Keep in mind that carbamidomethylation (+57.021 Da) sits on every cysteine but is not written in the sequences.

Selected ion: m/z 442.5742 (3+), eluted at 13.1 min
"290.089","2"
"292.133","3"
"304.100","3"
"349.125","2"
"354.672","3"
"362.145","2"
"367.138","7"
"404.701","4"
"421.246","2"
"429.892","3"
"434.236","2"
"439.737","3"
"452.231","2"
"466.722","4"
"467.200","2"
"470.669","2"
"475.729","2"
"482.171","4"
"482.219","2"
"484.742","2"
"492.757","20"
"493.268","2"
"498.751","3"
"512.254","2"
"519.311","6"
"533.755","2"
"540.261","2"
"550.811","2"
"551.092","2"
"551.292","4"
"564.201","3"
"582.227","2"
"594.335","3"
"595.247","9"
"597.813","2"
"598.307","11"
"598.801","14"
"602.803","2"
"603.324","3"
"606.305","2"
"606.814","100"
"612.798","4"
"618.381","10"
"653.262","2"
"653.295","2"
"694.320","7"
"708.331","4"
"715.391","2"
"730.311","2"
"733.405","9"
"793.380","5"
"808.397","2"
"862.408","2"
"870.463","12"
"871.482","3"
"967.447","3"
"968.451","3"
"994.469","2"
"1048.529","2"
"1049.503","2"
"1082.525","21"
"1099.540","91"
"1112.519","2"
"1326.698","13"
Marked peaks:
519.311: y5
618.381: y6
733.405: y7
870.463: y8
492.757: y9^2
1099.540: y10
606.814: y11^2
708.331: b6
354.672: b6^2
715.391: y7-H2O
1082.525: y10-NH3
597.813: y11-H2O^2
598.307: y11-NH3^2
367.138: internal DNH
Putative peptide: ILDNHDVVSSVK, probability 99%
Chemical formula: C57H96N16O20
Monoisotopic mass: 1324.6987 Da
Precursor mass error: +1.6 ppm
Bond coverage: 7 of 11
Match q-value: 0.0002
Observed mass: 1324.701 Da

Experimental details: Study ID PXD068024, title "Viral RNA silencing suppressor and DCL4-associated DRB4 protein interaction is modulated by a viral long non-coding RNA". Sample organism: Nicotiana benthamiana. Sample details: material: leaf; treatment: TurboID-EYFP-p14 (bait); extract: streptavidin enrichment of biotinylated proteins; dose: 200 µM biotin; time: 40 h post-infiltration plus 6 h biotin; method: timsTOF Pro 2, DDA. The digest was prepared with trypsin.